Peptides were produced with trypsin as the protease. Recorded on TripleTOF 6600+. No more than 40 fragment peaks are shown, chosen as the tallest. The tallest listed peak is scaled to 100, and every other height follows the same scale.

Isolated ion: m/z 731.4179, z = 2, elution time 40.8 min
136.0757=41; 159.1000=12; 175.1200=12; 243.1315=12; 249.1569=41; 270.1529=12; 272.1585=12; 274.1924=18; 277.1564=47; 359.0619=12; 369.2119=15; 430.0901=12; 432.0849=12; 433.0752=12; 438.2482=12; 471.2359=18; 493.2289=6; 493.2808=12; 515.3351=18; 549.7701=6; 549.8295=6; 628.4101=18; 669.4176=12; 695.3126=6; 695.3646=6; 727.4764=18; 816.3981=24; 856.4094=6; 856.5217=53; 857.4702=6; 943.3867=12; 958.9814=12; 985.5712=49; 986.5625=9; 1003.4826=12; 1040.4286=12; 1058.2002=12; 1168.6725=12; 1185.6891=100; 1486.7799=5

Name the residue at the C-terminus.
Residue: arginine (R).

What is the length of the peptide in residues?
It contains 12 residues.

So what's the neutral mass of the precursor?
That works out to 1460.821 Da: (m/z − 1.00728) × 2.

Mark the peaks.
y1: 175.1200
y2: 274.1924
y4: 515.3351
y5: 628.4101
y6: 727.4764
y7: 856.5217
y8: 985.5712
y8++: 493.2808
y9++: 549.8295
y10: 1185.6891
b2: 277.1564
y10-NH3: 1168.6725
b7-H2O: 816.3981
a2: 249.1569
imm(Y): 136.0757

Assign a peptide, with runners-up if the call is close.
YLSLEEVIQLVR
Confidence in the match: very strong, 99%